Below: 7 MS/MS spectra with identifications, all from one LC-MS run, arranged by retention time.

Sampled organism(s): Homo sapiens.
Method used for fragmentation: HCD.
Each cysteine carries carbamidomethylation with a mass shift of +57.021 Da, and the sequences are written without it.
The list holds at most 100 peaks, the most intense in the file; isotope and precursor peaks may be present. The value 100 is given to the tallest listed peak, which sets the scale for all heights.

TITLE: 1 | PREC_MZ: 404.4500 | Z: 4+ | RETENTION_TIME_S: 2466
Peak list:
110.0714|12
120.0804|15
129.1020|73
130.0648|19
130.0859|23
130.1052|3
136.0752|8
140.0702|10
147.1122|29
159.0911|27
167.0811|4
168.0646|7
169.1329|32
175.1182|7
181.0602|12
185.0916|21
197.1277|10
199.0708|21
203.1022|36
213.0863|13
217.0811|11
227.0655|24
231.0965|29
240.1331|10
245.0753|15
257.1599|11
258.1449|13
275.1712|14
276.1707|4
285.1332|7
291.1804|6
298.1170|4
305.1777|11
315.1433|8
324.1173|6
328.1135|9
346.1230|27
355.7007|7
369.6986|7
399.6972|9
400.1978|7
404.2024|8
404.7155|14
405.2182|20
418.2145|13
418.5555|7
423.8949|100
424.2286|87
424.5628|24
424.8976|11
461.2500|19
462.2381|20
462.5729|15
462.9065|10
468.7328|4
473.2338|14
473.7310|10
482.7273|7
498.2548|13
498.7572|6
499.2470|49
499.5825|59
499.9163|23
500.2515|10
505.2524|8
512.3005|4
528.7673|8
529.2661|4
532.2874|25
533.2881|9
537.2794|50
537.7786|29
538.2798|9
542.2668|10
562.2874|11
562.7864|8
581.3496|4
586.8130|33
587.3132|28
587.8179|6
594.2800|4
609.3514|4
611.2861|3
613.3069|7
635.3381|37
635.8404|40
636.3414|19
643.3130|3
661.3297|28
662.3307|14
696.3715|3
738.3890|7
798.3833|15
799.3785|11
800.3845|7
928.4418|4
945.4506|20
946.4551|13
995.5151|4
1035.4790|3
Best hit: TEDPVKFHEAWQK
Confidence: secure, 99%
Precursor error: -8.0 ppm
Bonds covered: 12 of 12
Protein's organism: Homo sapiens
Residues whose order the peaks leave open: none
Annotation: 110.0714 = imm(H); 120.0804 = imm(F); 129.1020 = y1-H2O; 130.0859 = y1-NH3; 130.1052 = y1-H2O 13C; 147.1122 = y1; 159.0911 = imm(W); 169.1329 = internal PV-CO; 197.1277 = internal PV; 203.1022 = a2; 213.0863 = b2-H2O; 217.0811 = internal ED-CO; 227.0655 = internal ED-H2O; 231.0965 = b2; 245.0753 = internal ED; 257.1599 = y2-H2O; 258.1449 = y2-NH3; 275.1712 = y2; 276.1707 = internal KF; 285.1332 = internal FH; 315.1433 = internal WQ; 328.1135 = b3-H2O; 346.1230 = b3; 399.6972 = y6(2+); 400.1978 = y6(2+) 13C; 423.8949 = y10(3+); 424.2286 = y10(3+) 13C; 424.5628 = y10(3+) 13C2; 424.8976 = y10(3+) 13C3; 461.2500 = y3; 462.2381 = y11(3+); 462.5729 = y11(3+) 13C; 462.9065 = y11(3+) 13C2; 468.7328 = b8-H2O(2+); 473.2338 = y7(2+); 473.7310 = y7(2+) 13C; 505.2524 = y12(3+); 512.3005 = internal VKFH; 528.7673 = y8-NH3(2+); 529.2661 = y8-NH3(2+) 13C; 532.2874 = y4; 533.2881 = y4 13C; 537.2794 = y8(2+); 537.7786 = y8(2+) 13C; 538.2798 = y8(2+) 13C2; 542.2668 = internal KFHE; 586.8130 = y9(2+); 587.3132 = y9(2+) 13C; 587.8179 = y9(2+) 13C2; 609.3514 = internal PVKFH; 635.3381 = y10(2+); 635.8404 = y10(2+) 13C; 636.3414 = y10(2+) 13C2; 643.3130 = y5-H2O; 661.3297 = y5; 662.3307 = y5 13C; 738.3890 = internal PVKFHE; 798.3833 = y6; 945.4506 = y7; 946.4551 = y7 13C

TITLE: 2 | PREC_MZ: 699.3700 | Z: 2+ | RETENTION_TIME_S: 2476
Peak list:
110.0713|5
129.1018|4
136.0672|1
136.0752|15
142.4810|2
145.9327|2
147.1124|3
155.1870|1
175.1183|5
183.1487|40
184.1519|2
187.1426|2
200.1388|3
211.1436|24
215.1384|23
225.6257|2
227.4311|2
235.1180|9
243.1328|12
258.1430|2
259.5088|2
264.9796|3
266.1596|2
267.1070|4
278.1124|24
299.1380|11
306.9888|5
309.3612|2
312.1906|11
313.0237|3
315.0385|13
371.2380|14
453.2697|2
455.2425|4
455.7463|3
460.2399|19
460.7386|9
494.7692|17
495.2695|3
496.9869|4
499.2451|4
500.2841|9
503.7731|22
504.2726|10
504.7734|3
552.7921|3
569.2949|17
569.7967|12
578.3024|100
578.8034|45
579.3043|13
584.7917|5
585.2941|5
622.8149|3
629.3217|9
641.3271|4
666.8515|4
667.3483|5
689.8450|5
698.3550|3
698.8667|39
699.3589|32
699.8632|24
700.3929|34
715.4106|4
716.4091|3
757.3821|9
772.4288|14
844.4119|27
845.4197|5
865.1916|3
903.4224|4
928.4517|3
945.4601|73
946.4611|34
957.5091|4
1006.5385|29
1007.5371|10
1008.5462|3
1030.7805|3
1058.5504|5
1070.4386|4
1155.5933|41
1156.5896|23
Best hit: LEPITSQEEPVR
Confidence: probable, 90%
Precursor error: +4.0 ppm
Bonds covered: 9 of 11
Protein's organism: Homo sapiens
Residues whose order the peaks leave open: L1-E2, P10-V11
Annotation: 175.1183 = y1; 183.1487 = internal PI-CO; 184.1519 = internal PI-CO 13C; 211.1436 = internal PI; 215.1384 = a2; 243.1328 = b2; 312.1906 = a3; 371.2380 = y3; 453.2697 = b4; 500.2841 = y4; 569.2949 = y10-H2O(2+); 569.7967 = y10-H2O(2+) 13C; 578.3024 = y10(2+); 578.8034 = y10(2+) 13C; 579.3043 = y10(2+) 13C2; 629.3217 = y5; 757.3821 = y6; 844.4119 = y7; 845.4197 = y7 13C; 945.4601 = y8; 946.4611 = y8 13C; 1058.5504 = y9; 1155.5933 = y10; 1156.5896 = y10 13C

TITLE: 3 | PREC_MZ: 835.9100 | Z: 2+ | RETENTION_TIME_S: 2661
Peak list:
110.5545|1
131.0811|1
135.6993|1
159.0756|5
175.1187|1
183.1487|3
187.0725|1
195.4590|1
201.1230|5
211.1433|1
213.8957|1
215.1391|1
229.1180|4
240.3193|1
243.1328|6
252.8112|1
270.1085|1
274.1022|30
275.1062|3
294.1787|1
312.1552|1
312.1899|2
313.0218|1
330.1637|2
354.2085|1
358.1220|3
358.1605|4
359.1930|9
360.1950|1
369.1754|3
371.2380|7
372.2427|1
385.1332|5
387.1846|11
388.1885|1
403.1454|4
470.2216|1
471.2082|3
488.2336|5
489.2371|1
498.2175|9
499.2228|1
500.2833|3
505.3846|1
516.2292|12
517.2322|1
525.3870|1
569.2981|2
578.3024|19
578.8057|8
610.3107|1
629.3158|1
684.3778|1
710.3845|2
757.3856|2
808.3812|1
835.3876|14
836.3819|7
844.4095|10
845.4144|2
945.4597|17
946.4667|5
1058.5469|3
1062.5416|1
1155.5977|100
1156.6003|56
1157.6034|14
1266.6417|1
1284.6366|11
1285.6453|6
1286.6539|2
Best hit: SADLEPITSQEEPVR
Confidence: secure, 99%
Precursor error: -6.2 ppm
Bonds covered: 12 of 14
Protein's organism: Homo sapiens
Residues whose order the peaks leave open: S1-A2, P13-V14
Annotation: 131.0811 = a2; 159.0756 = b2; 175.1187 = y1; 183.1487 = internal PI-CO; 187.0725 = internal AD; 201.1230 = internal DL-CO; 211.1433 = internal PI; 215.1391 = internal IT; 229.1180 = internal DL; 243.1328 = internal LE; 274.1022 = b3; 275.1062 = b3 13C; 294.1787 = internal PIT-H2O; 312.1899 = internal PIT; 354.2085 = y3-NH3; 358.1605 = internal DLE; 359.1930 = a4; 360.1950 = a4 13C; 369.1754 = b4-H2O; 371.2380 = y3; 372.2427 = y3 13C; 387.1846 = b4; 388.1885 = b4 13C; 488.2336 = a5; 489.2371 = a5 13C; 498.2175 = b5-H2O; 499.2228 = b5-H2O 13C; 500.2833 = y4; 516.2292 = b5; 517.2322 = b5 13C; 569.2981 = y10-H2O(2+); 578.3024 = y10(2+); 578.8057 = y10(2+) 13C; 629.3158 = y5; 757.3856 = y6; 844.4095 = y7; 845.4144 = y7 13C; 945.4597 = y8; 946.4667 = y8 13C; 1058.5469 = y9; 1155.5977 = y10; 1156.6003 = y10 13C; 1157.6034 = y10 13C2; 1266.6417 = y11-H2O; 1284.6366 = y11; 1285.6453 = y11 13C; 1286.6539 = y11 13C2

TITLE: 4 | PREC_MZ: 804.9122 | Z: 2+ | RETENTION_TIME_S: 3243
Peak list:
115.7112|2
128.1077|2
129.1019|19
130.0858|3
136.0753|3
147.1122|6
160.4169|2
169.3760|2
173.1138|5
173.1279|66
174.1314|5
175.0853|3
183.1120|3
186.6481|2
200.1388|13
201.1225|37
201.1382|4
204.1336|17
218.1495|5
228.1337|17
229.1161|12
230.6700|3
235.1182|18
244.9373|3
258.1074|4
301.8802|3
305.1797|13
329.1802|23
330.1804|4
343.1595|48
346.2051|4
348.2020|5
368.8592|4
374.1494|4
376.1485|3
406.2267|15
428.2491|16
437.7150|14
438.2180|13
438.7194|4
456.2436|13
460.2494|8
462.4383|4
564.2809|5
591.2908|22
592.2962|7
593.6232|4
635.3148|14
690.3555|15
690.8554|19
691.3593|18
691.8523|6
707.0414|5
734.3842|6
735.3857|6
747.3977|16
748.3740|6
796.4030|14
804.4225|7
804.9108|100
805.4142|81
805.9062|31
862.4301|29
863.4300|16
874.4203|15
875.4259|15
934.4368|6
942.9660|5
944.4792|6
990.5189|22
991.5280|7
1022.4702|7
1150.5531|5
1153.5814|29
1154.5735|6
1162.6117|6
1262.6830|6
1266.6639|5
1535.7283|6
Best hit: DINLYKDNNITTGK
Confidence: secure, 99%
Precursor error: -3.5 ppm
Bonds covered: 10 of 13
Protein's organism: Homo sapiens
Residues whose order the peaks leave open: D1-I2, N8-I10
Annotation: 129.1019 = y1-H2O; 130.0858 = y1-NH3; 136.0753 = imm(Y); 147.1122 = y1; 200.1388 = internal IN-CO; 201.1225 = a2; 204.1336 = y2; 228.1337 = internal IN; 229.1161 = b2; 305.1797 = y3; 343.1595 = b3; 406.2267 = y4; 456.2436 = b4; 690.8554 = y12(2+); 691.3593 = y12(2+) 13C; 747.3977 = b6; 796.4030 = parent-NH3(2+); 804.9108 = parent(2+); 805.4142 = parent(2+) 13C; 862.4301 = b7; 863.4300 = b7 13C; 990.5189 = y9; 991.5280 = y9 13C; 1153.5814 = y10; 1266.6639 = y11
Probably co-isolated: TVQVVPHITDAVQEWVM[Oxidation]NQAK (3+, m/z 803.74): 218.1495 = y2; 329.1802 = b3; 346.2051 = y3; 428.2491 = b4; 460.2494 = y4

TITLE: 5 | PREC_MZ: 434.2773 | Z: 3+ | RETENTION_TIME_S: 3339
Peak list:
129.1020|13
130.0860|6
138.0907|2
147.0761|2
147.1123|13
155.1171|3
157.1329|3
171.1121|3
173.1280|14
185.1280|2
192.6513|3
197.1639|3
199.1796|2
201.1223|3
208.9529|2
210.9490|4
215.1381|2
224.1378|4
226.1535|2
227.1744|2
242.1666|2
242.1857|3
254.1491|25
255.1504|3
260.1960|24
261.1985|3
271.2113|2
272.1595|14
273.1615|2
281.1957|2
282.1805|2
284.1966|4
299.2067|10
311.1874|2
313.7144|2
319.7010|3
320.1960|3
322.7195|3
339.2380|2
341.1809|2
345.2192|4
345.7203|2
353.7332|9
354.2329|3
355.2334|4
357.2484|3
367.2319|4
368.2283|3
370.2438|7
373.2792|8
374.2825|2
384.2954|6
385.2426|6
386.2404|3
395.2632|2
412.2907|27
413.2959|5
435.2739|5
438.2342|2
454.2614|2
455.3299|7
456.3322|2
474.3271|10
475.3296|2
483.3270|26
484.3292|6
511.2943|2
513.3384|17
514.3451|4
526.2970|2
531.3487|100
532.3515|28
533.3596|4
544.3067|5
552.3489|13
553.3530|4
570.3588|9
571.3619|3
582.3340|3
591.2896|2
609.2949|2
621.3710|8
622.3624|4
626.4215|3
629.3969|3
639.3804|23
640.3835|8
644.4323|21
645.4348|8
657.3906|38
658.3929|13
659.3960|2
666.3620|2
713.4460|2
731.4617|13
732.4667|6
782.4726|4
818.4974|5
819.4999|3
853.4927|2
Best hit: KGIIASSIGTILK
Confidence: secure, 99%
Precursor error: -1.9 ppm
Bonds covered: 10 of 12
Protein's organism: Homo sapiens
Residues whose order the peaks leave open: K1-I3
Annotation: 129.1020 = y1-H2O; 130.0860 = y1-NH3; 147.1123 = y1; 157.1329 = internal IA-CO; 171.1121 = internal GI; 173.1280 = internal SI-CO; 185.1280 = internal IA; 199.1796 = internal II-CO; 201.1223 = internal SI; 215.1381 = internal TI; 227.1744 = internal II; 242.1666 = b5(2+); 242.1857 = y2-H2O; 254.1491 = internal IAS-H2O; 255.1504 = internal IAS-H2O 13C; 260.1960 = y2; 261.1985 = y2 13C; 271.2113 = a3; 272.1595 = internal IAS; 273.1615 = internal IAS 13C; 281.1957 = b3-H2O; 282.1805 = b3-NH3; 284.1966 = internal GII; 299.2067 = b3; 313.7144 = y6-H2O(2+); 320.1960 = b7-H2O(2+); 322.7195 = y6(2+); 355.2334 = internal GIIA; 373.2792 = y3; 374.2825 = y3 13C; 384.2954 = a4; 385.2426 = internal IIAS; 395.2632 = b4-NH3; 412.2907 = b4; 413.2959 = b4 13C; 455.3299 = a5; 456.3322 = a5 13C; 474.3271 = y4; 475.3296 = y4 13C; 483.3270 = b5; 484.3292 = b5 13C; 513.3384 = y5-H2O; 514.3451 = y5-H2O 13C; 531.3487 = y5; 532.3515 = y5 13C; 533.3596 = y5 13C2; 552.3489 = b6-H2O; 553.3530 = b6-H2O 13C; 570.3588 = b6; 571.3619 = b6 13C; 626.4215 = y6-H2O; 629.3969 = a7; 639.3804 = b7-H2O; 640.3835 = b7-H2O 13C; 644.4323 = y6; 645.4348 = y6 13C; 657.3906 = b7; 658.3929 = b7 13C; 659.3960 = b7 13C2; 713.4460 = y7-H2O; 731.4617 = y7; 732.4667 = y7 13C; 818.4974 = y8; 819.4999 = y8 13C

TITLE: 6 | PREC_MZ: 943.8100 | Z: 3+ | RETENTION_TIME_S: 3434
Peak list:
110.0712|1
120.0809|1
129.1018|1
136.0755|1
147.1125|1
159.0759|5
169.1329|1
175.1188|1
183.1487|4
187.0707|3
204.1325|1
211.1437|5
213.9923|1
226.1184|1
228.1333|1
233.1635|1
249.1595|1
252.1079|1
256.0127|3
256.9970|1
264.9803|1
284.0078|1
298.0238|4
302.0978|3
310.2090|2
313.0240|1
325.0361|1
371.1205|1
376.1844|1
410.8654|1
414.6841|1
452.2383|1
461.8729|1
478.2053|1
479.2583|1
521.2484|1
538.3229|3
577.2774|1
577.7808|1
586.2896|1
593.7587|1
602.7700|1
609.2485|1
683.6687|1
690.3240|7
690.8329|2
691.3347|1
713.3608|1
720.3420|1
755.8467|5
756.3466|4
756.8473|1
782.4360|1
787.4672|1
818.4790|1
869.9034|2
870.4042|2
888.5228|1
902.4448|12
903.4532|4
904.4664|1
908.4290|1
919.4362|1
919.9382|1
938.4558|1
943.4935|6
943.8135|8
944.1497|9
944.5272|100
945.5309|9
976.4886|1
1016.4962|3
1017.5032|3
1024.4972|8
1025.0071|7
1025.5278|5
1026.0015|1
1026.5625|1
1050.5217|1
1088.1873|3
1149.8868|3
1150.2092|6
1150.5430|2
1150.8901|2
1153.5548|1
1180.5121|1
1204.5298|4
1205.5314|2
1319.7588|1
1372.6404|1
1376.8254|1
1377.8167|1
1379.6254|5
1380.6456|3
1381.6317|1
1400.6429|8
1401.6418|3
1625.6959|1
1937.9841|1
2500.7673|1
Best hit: FRPNAPVPLVIDMPEHNPGNLGGTMR
Confidence: probable, 90%
Precursor error: -4.7 ppm
Bonds covered: 11 of 25
Protein's organism: Homo sapiens
Residues whose order the peaks leave open: F1-V7, P8-L9, P14-E15, P18-L21, G22-M25
Annotation: 110.0712 = imm(H); 120.0809 = imm(F); 175.1188 = y1; 228.1333 = internal LGG; 478.2053 = internal PEHN; 479.2583 = internal PNAPV; 521.2484 = y5; 538.3229 = internal PLVID; 577.2774 = y11(2+); 577.7808 = y11(2+) 13C; 690.3240 = y13(2+); 755.8467 = y14(2+); 756.3466 = y14(2+) 13C; 756.8473 = y14(2+) 13C2; 782.4360 = b7; 869.9034 = y16(2+); 870.4042 = y16(2+) 13C; 902.4448 = y9; 903.4532 = y9 13C; 919.4362 = y17(2+); 919.9382 = y17(2+) 13C; 943.8135 = parent(3+); 944.1497 = parent(3+) 13C; 1016.4962 = y10; 1017.5032 = y10 13C; 1024.4972 = y19(2+); 1025.0071 = y19(2+) 13C; 1153.5548 = y11; 1319.7588 = b12; 1379.6254 = y13; 1625.6959 = y15

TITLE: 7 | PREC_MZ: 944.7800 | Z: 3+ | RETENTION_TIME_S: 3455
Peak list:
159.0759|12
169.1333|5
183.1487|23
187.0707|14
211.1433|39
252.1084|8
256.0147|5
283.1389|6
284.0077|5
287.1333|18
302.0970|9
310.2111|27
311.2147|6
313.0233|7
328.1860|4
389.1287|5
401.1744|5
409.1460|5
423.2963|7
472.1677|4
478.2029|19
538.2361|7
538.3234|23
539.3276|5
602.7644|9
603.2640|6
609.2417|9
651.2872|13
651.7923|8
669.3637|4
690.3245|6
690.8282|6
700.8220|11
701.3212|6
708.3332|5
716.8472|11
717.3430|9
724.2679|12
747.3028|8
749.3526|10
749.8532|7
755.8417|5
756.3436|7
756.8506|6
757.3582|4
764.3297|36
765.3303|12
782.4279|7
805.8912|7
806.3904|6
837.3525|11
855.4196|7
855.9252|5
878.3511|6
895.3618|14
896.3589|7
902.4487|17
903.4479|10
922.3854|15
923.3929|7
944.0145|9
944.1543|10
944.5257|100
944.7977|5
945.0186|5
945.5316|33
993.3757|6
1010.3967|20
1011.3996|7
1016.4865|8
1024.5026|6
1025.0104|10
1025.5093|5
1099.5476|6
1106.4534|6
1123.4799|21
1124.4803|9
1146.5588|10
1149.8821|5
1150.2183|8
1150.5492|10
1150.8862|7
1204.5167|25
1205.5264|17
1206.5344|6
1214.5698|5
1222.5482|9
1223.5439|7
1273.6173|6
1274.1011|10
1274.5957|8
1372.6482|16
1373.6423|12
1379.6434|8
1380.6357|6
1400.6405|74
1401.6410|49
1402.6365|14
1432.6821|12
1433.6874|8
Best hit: DADSTEFRPNAPVPLVIDMPEHNPGN
Confidence: secure, 99%
Precursor error: -0.1 ppm
Bonds covered: 16 of 25
Protein's organism: Homo sapiens
Residues whose order the peaks leave open: D1-A2, T5-R8, P9-A11, P20-E21, P24-N26
Annotation: 159.0759 = a2; 183.1487 = internal PL-CO; 187.0707 = b2; 211.1433 = internal PL; 252.1084 = internal HN; 283.1389 = internal PNA; 287.1333 = y3; 302.0970 = b3; 310.2111 = internal VPL; 311.2147 = internal VPL 13C; 328.1860 = internal VID; 389.1287 = b4; 401.1744 = y4; 423.2963 = internal PLVI; 472.1677 = b5-H2O; 478.2029 = internal PEHN; 538.2361 = y5; 538.3234 = internal PLVID; 539.3276 = internal PLVID 13C; 602.7644 = b11(2+); 603.2640 = b11(2+) 13C; 651.2872 = b12(2+); 651.7923 = b12(2+) 13C; 669.3637 = internal PLVIDM; 700.8220 = b13(2+); 701.3212 = b13(2+) 13C; 708.3332 = y13-NH3(2+); 716.8472 = y13(2+); 717.3430 = y13(2+) 13C; 747.3028 = y7-NH3; 749.3526 = b14(2+); 749.8532 = b14(2+) 13C; 764.3297 = y7; 765.3303 = y7 13C; 805.8912 = b15(2+); 806.3904 = b15(2+) 13C; 855.4196 = b16(2+); 855.9252 = b16(2+) 13C; 878.3511 = y8-NH3; 895.3618 = y8; 896.3589 = y8 13C; 922.3854 = b8; 923.3929 = b8 13C; 993.3757 = y9-NH3; 1010.3967 = y9; 1011.3996 = y9 13C; 1025.0104 = y19-H2O(2+); 1025.5093 = y19-H2O(2+) 13C; 1106.4534 = y10-NH3; 1123.4799 = y10; 1124.4803 = y10 13C; 1204.5167 = b11; 1205.5264 = b11 13C; 1206.5344 = b11 13C2; 1222.5482 = y11; 1223.5439 = y11 13C; 1372.6482 = a13; 1373.6423 = a13 13C; 1400.6405 = b13; 1401.6410 = b13 13C; 1402.6365 = b13 13C2; 1432.6821 = y13; 1433.6874 = y13 13C